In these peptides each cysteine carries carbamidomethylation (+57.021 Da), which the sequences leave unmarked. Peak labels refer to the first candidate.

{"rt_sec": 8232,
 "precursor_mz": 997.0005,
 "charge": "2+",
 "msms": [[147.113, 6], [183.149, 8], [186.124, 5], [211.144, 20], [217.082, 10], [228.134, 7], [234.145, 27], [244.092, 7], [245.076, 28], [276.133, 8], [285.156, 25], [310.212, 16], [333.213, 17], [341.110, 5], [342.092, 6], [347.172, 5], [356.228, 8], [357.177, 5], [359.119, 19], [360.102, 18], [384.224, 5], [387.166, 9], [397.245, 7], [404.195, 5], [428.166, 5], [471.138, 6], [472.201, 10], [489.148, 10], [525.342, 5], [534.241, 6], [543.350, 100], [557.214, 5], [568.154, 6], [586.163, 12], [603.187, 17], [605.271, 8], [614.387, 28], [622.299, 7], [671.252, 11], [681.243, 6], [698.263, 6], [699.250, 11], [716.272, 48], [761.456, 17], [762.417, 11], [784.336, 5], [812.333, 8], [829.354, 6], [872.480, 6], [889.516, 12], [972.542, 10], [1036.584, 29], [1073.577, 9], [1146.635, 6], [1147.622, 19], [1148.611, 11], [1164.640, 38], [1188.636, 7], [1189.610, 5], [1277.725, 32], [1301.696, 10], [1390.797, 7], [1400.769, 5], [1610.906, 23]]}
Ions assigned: 543.350 is y5; 716.272 is b6; 1164.640 is y10; 1277.725 is y11; 1036.584 is y9; 614.387 is y6; 245.076 is b2; 234.145 is y2; 211.144 is internal PL; 359.119 is internal DEN; 1147.622 is y10-NH3; 360.102 is b3; 761.456 is y7; 603.187 is b5; 333.213 is y3; 310.212 is internal PLV; 586.163 is b5-NH3; 889.516 is y8; 699.250 is b6-NH3; 472.201 is internal DENL; 217.082 is a2; 489.148 is b4; 183.149 is internal PL-CO; 812.333 is b7-NH3; 276.133 is internal QF; 244.092 is internal EN; 1390.797 is y12; 228.134 is internal NL; 397.245 is internal PLVS; 872.480 is y8-NH3; 342.092 is b3-H2O; 829.354 is b7; 147.113 is y1; 471.138 is b4-H2O; 1146.635 is y10-H2O; 698.263 is b6-H2O; 525.342 is y5-H2O; 357.177 is internal ENL; 404.195 is internal QFQ; 347.172 is internal QFA; 341.110 is internal DEN-H2O
Assignment: DEDENLIQFQFAPLVSK (confidence 99%)
Modified residues: none
Error: +1.2 ppm
Share of listed intensity explained: 76%
Cleavages seen: 14 of 16
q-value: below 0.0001
Measured neutral mass: 1991.986 Da
Order not fixed by the main ion series: D1-E2, P13-L14
Looks chimeric with: VANVPLVLDTPLPEELFK [z=2] - 285.156 is b3; 384.224 is b4; 972.542 is y8; 1301.696 is y11; 1400.769 is y12; 1610.906 is y14

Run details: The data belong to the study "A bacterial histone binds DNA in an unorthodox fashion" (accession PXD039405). Digestion enzyme: trypsin. Fragmentation mode: HCD.